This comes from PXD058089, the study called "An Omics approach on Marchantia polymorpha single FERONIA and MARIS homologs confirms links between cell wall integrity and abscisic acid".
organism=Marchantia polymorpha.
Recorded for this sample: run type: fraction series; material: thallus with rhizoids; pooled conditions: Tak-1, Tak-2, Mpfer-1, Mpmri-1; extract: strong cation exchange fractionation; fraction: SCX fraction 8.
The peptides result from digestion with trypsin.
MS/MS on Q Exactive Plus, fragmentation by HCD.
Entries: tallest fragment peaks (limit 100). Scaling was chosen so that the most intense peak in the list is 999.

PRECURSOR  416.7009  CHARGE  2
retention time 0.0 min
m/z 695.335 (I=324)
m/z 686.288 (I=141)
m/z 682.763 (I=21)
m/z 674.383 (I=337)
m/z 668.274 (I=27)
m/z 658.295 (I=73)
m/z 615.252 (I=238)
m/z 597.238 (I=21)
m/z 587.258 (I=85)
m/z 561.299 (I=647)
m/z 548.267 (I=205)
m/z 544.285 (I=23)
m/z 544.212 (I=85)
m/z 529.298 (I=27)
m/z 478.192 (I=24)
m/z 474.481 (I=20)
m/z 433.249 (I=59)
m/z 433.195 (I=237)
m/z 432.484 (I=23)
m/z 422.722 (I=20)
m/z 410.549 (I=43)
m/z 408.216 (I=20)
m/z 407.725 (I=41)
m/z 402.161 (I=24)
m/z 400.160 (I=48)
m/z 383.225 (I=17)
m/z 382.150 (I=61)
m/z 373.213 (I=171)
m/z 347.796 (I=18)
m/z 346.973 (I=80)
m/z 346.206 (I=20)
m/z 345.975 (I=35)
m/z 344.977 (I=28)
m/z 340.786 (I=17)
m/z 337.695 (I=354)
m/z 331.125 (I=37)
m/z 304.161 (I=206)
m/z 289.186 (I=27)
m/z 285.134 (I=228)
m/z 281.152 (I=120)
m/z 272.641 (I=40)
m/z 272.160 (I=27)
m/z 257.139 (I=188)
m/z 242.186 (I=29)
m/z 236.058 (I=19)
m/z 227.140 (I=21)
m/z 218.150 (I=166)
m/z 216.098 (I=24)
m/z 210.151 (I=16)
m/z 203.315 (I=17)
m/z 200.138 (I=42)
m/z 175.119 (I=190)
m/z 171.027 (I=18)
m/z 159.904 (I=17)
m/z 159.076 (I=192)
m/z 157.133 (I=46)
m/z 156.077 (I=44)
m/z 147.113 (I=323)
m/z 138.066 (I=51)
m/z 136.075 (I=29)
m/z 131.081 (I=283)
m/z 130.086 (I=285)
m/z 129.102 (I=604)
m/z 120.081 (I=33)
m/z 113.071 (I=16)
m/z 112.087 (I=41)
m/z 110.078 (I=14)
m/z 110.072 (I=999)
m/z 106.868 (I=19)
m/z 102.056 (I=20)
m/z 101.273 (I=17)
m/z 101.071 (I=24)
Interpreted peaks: 147.11: y1; 218.15: y2; 289.19: y3; 346.21: y4; 548.27: y6; 695.34: y7; 285.13: b2; 400.16: b3; 544.21: b5; 615.25: b6; 686.29: b7; 129.10: y1-H2O; 130.09: y1-NH3; 200.14: y2-H2O; 272.16: y3-NH3; 382.15: b3-H2O; 597.24: b6-H2O; 668.27: b7-H2O; 257.14: a2; 587.26: a6; 658.30: a7; 216.10: int(SGA); 331.13: int(DSGA); 110.07: Imm-H; 120.08: Imm-F
Candidates, best first:
* HFDSGAAK, firm
Formula: C36H53N11O12 | Monoisotopic mass: 831.3875 Da | Precursor mass error: -0.3 ppm | Share of listed intensity explained: 53% | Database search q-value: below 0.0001 | Taxon: Marchantia polymorpha | Precursor neutral mass: 831.387 Da